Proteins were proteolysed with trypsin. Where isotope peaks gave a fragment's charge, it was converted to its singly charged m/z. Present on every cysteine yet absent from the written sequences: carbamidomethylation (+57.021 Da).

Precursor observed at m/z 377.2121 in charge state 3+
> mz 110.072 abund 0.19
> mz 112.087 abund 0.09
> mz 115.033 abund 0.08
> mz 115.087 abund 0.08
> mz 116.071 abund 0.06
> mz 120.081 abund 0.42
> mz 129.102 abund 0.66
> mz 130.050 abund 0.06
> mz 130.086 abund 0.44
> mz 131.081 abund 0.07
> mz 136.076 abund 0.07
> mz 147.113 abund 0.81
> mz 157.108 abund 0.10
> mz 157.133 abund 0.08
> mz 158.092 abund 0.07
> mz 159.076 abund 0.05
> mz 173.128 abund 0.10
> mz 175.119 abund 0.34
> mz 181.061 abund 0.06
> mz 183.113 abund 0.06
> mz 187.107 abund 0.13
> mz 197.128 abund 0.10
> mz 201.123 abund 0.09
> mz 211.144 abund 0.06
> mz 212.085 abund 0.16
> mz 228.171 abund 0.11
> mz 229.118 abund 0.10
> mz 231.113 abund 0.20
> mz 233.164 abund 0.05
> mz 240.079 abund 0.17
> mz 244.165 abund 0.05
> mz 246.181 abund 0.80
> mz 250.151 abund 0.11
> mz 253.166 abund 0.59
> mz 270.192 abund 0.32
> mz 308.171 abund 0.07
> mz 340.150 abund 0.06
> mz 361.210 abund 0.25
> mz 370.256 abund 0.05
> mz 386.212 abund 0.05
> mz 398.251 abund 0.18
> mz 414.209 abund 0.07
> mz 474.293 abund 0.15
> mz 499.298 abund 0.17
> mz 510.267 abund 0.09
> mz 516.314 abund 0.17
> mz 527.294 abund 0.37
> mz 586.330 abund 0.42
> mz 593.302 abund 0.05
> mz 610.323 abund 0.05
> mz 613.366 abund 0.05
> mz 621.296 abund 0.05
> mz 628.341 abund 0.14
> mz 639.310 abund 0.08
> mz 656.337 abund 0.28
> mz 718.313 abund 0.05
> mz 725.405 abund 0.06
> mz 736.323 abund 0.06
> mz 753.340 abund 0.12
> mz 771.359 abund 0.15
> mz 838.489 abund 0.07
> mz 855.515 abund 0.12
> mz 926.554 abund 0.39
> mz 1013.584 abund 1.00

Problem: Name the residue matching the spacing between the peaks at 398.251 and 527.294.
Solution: The distance between the peaks is 129.043, which fits the residue mass of glutamate (E), 129.043.

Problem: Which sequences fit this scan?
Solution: LRQEELDVK (0.99)

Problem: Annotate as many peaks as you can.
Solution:
y1: 147.113
y2: 246.181
y3: 361.210
y4: 474.293
b2: 270.192
b3: 398.251
b4: 527.294
b5: 656.337
y1-18: 129.102
y1-17: 130.086
y2-18: 228.171
b2-17: 253.166
b4-17: 510.267
b5-17: 639.310
a3: 370.256
a4: 499.298
a5: 628.341
RQE internal: 414.209
imm(R-17): 112.087

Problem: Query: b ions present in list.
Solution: b2, b3, b4 and b5.